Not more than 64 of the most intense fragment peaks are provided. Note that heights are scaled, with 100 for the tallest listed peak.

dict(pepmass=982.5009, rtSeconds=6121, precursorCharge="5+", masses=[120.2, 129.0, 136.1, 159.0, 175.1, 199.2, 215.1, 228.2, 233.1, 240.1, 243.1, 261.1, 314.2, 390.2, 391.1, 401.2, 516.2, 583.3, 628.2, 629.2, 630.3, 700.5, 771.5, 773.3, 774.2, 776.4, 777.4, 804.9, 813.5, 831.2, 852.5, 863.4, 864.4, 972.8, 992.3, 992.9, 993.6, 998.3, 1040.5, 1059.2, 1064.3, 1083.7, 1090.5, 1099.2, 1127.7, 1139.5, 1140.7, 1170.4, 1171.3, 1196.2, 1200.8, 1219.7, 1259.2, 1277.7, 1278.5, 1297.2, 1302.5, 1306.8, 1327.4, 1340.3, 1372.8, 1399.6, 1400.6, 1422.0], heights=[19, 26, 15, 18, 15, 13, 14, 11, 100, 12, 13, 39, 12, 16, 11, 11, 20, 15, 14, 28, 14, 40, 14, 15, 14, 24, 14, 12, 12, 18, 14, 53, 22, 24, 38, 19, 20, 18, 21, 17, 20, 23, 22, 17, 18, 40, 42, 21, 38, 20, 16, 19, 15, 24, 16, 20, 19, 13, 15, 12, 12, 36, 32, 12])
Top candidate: FLEQQNQVLQTKWELLQQVDTSTRTHNLEPYFESFINNLR with an M+1 precursor
Certainty: 55%
Next best: FLEQQN[Deamidated]QVLQTKWELLQQVDTSTRTHNLEPYFESFINNLR - 5%; FLEQQ[Deamidated]NQVLQTKWELLQQVDTSTRTHNLEPYFESFINNLR - 5%
Observed mass: 4907.468 Da (M+1 peak)
Identified fragments for the leading candidate:
136.1,Imm-Y
159.0,Imm-W
175.1,y1
233.1,a2
243.1,b2-H2O
261.1,b2
390.2,b3
516.2,y4
628.2,b5-H2O
629.2,b5-NH3 or y5
700.5,y11^2+
776.4,y6
777.4,y6 13C
863.4,y7
864.4,y7 13C
992.3,y8
1139.5,y9
1170.4,b29^3+
1277.7,y21^2+
1302.5,y10
1327.4,y22^2+
1399.6,y11
1400.6,y11 13C

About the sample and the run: The protein sample was treated with trypsin for digestion. Instrument: Orbitrap Fusion (fragmentation by HCD). MS2 resolution: low (0.5 m/z tolerance).